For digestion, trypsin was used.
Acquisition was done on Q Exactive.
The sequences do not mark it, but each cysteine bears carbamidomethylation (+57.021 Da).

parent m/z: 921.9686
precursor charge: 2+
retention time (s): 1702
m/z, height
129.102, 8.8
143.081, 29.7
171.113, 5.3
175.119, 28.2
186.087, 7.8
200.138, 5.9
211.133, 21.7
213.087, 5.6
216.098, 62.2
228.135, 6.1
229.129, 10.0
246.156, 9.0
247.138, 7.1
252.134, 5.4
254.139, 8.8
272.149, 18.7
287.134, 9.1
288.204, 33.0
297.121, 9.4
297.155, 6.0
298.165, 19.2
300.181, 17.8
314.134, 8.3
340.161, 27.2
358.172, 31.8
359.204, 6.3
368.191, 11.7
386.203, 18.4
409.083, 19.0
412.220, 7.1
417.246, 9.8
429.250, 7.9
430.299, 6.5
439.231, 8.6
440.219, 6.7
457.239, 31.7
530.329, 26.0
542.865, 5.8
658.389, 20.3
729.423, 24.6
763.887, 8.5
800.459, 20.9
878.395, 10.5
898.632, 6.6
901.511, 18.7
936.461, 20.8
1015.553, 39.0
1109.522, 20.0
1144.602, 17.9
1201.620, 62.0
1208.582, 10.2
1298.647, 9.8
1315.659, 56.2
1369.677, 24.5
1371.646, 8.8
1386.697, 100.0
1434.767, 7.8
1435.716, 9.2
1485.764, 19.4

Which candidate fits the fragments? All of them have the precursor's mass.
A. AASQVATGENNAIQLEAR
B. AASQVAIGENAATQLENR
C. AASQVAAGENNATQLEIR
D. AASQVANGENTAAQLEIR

Candidate D, AASQVANGENTAAQLEIR. The number of matched b and y ions is 10 for A, 7 for B, 11 for C and 17 for D.

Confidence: high
Peak assignments: b2 143.081, internal-VA 171.113, y1 175.119, internal-AN 186.087, internal-QV-28 200.138, internal-SQ 216.098, internal-QV 228.135, internal-ASQ 287.134, y2 288.204, b4-18 340.161, b4 358.172, internal-ASQV 386.203, y3 417.246, b5-18 439.231, b5-17 440.219, b5 457.239, y4 530.329, y5 658.389, y6 729.423, y7 800.459, y8 901.511, y9 1015.553, y10 1144.602, y11 1201.620, y12 1315.659, y13-17 1369.677, y13 1386.697, y14 1485.764